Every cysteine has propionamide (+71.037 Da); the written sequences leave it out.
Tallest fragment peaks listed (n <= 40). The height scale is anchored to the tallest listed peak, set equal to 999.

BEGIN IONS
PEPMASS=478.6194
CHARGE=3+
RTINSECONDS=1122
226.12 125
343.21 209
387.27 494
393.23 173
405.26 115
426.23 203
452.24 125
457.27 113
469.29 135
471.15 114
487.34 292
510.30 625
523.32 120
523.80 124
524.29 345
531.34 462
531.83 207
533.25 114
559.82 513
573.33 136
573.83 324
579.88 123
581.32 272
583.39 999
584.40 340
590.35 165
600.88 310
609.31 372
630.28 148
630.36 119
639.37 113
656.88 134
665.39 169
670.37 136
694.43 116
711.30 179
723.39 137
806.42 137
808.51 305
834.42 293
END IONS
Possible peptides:
#1 SERPRPQPVVLR (very high, 99%)
Monoisotopic mass: 1432.8263 Da
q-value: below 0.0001
From protein: Ras/Rap GTPase-activating protein SynGAP (SYNGAP1, Q96PV0)
Position in protein: 738-749
Species: Homo sapiens
Neutral mass: 1432.836 Da
Cleavage: one end was not made by the enzyme
Identified fragments:
* 226.12 = int PQ
* 387.27 = y3
* 426.23 = b7^2
* 524.29 = b9^2
* 531.34 = y9^2
* 573.83 = b10^2
* 600.88 = y10-NH3^2
* 609.31 = b5-NH3
* 630.36 = b11^2
* 665.39 = y11-NH3^2
* 694.43 = y6-NH3
* 723.39 = b6
* 808.51 = y7
* 834.42 = b7-NH3

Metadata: The sample material stems from Homo sapiens. Protease for the digest: trypsin. Mass spectrometer used: timsTOF Pro.